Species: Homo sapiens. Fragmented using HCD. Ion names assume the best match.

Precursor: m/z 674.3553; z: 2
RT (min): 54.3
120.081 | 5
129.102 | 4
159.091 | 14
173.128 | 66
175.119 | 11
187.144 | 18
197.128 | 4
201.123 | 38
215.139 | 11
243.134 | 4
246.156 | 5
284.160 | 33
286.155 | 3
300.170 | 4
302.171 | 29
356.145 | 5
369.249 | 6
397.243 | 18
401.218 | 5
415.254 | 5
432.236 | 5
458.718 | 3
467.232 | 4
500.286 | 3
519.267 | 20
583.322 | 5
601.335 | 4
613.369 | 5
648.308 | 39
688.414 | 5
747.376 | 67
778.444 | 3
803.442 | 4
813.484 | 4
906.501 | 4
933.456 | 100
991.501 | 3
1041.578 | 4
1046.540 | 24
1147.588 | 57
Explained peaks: 159.09: immonium W; 173.13: a2; 175.12: y1; 187.14: internal TL-CO; 197.13: internal TL-H2O; 201.12: b2; 215.14: internal TL; 246.16: y2; 284.16: b3-H2O; 286.16: internal WV; 300.17: internal LW; 302.17: b3; 397.24: b4-H2O; 401.22: internal TLW; 415.25: b4; 432.24: y3; 458.72: y7-NH3(2+); 467.23: y7(2+); 500.29: internal VTLW; 519.27: y4; 583.32: b5-H2O; 601.34: b5; 648.31: y5; 747.38: y6; 933.46: y7; 1046.54: y8; 1147.59: y9
Candidates, best first: {"TVTLWVESWAR": "almost certain, 99%"}
Formula: C63H94N16O17
Monoisotopic mass: 1346.6983 Da
Precursor error: -1.7 ppm
From protein: Interleukin-12 receptor subunit beta-1 (IL12RB1, P42701)
Location: 110-120
Residues whose order the peaks leave open: T1-V2